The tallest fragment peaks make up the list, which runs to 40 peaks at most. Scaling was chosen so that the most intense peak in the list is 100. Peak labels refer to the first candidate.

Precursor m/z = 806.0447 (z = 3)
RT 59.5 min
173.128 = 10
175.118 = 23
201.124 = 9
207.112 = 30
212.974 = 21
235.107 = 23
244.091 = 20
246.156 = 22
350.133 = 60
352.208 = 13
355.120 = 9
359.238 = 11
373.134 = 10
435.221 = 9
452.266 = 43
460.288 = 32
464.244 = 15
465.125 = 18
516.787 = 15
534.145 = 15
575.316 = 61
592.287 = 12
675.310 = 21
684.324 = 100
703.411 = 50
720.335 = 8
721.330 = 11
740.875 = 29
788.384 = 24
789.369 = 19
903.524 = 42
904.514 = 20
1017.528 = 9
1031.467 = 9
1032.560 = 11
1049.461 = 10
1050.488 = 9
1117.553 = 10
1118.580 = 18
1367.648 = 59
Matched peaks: 175.118 is y1, 246.156 is y2, 359.238 is y3, 460.288 is y4, 575.316 is y5, 703.411 is y6, 352.208 is y6++, 903.524 is y8, 452.266 is y8++, 1032.560 is y9, 516.787 is y9++, 592.287 is y10++, 1367.648 is y12, 684.324 is y12++, 740.875 is y13++, 235.107 is b2, 350.133 is b3, 1049.461 is b9, 1031.467 is b9-H2O, 207.112 is a2, 173.128 is int(SL-CO), 201.124 is int(SL), 244.091 is int(DQ), 373.134 is int(EDQ), 465.125 is int(PSC[+47.9847]E)
Suggested sequence: YADLTEDQLPSC[+47.9847]ESLKDTIAR 0.90
Modifications: trioxidation on C12 | Cleavages seen: 13 of 20 | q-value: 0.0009 | Source protein: Phosphoglycerate mutase 1 (PGAM1, Q3SZ62) | Position in protein: 142-162 | Taxon: Bos taurus | Observed mass: 2415.112 Da | Residues the ladder does not order: Y1-A2, L4-Q8, P10-S11, S14-L15

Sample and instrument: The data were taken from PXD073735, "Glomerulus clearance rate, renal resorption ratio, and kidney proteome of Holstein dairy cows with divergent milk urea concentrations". The sample comes from Bos taurus. Peptides were produced with trypsin as the protease. The peptides were measured on Q Exactive HF.